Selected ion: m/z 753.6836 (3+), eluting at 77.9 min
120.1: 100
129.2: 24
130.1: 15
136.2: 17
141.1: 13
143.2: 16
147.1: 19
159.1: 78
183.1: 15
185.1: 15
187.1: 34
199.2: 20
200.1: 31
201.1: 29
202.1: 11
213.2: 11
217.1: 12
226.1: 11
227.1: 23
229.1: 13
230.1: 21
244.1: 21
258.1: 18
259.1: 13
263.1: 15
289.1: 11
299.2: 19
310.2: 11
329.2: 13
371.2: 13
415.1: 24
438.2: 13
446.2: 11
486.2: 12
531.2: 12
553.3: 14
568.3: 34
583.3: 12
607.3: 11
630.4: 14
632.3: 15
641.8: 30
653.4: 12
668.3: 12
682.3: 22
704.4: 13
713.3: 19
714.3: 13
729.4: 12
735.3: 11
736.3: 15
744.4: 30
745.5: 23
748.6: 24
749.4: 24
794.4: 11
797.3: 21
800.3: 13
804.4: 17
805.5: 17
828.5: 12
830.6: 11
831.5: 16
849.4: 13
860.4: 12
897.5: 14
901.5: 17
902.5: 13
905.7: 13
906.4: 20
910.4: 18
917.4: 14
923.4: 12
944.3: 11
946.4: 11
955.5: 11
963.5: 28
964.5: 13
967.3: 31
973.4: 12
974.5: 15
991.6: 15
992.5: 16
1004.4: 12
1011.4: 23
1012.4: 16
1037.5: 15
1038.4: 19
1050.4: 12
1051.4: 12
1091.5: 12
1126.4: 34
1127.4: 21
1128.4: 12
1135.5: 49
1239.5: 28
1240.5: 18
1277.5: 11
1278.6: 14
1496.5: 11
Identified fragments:
147.1  y1 +K
310.2  y2 +Y
438.2  y3 +K
553.3  y4 +D
682.3  y5 +E
797.3  y6 +D
910.4  y7 +L
1011.4  y8 +T
1126.4  y9 +D
1239.5  y10 +L
713.3  y11^2 +E[Carbamidomethyl]
1496.5  y12 +A
805.5  y13^2 +I
963.5  y16^2 +DNS
187.1  b2 +DA
159.1  a2
120.1  imm F
136.2  imm Y
1012.4  y8 iso1
1127.4  y9 iso1
1240.5  y10 iso1
Candidate: DAFDNSIAE[Carbamidomethyl]LDTLDEDKYK (leaning) / DAFDNSIAELD[Carbamidomethyl]TLDEDKYK (doubtful)

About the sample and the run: The sample derives from Exaiptasia diaphana. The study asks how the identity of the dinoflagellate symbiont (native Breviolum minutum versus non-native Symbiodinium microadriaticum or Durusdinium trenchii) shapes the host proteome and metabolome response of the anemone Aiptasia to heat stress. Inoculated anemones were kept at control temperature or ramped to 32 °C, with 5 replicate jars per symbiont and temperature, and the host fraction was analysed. Sample details: material: host tissue fraction (symbionts removed). For digestion, trypsin was used. Instrument = Orbitrap Fusion Lumos; fragmentation = HCD. MS2 resolution: low (0.5 m/z tolerance).